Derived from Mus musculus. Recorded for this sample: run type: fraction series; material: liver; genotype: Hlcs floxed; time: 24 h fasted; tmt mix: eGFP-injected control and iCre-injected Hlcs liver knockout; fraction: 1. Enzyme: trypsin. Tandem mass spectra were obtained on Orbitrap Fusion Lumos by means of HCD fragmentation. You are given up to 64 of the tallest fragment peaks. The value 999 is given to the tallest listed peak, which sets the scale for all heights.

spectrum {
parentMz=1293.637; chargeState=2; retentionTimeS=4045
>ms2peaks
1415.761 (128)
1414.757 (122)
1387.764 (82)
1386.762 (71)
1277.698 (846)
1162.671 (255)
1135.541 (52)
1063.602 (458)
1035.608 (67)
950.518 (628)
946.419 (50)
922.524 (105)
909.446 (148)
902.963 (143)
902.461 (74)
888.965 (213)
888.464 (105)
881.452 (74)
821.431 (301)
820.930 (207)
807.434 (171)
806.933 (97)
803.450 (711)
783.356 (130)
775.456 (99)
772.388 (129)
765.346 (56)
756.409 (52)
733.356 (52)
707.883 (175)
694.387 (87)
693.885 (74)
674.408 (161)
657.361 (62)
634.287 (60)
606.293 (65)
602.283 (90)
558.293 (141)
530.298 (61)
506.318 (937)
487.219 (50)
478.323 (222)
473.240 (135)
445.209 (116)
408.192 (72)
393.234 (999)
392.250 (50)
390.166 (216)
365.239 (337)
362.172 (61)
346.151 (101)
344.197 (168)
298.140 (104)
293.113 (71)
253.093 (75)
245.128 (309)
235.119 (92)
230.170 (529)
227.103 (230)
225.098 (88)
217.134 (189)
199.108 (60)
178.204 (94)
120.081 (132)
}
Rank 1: [TMT6plex]-YLPAEFLVDHPEYPFVEEY 99%
PTMs: a TMT 6/10/11-plex tag on the N-terminus; Theoretical neutral mass: 2585.2569 Da; Share of listed intensity explained: 87%; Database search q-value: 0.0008; Protein: Aldo-keto reductase family 1 member C13 (Akr1c13, Q8VC28); Residues: 305-323; Precursor neutral mass: 2585.259 Da; Stretches of unproven order: P3-A4, P14-Y19
Explained peaks: 393.234 b1+; 506.318 b2+; 1277.698 b9+; 803.450 b5+; 950.518 b6+; 230.170 intact tag; 1063.602 b7+; 365.239 a1+; 245.128 int. PF; 821.431 b12++ 13C; 1162.671 b8+; 227.103 int. PE; 478.323 a2+; 390.166 int. PEY; 820.930 b12++; 217.134 int. PF-CO; 707.883 b10++; 344.197 int. PFV; 674.408 b4+; 902.963 b13++ 13C; 558.293 int. PAEFL; 473.240 int. PFVE; 120.081 F immonium; 783.356 y6+; 1415.761 b10+ 13C; 1414.757 b10+; 445.209 int. PAEF; 922.524 a6+; 298.140 int. PAE; 775.456 a5+; 235.119 int. HP; 602.283 int. PFVEE; 225.098 int. DH-CO; 1387.764 a10+ 13C; 253.093 int. DH; 902.461 b13++; 408.192 int. YPF; 1386.762 a10+; 293.113 y2-H2O+; 1035.608 a7+; 657.361 int. PAEFLV; 634.287 int. PEYPF; 199.108 int. PE-CO; 765.346 y6-H2O+; 756.409 b11++; 733.356 int. PEYPFV; 487.219 int. PEYP; 946.419 y7+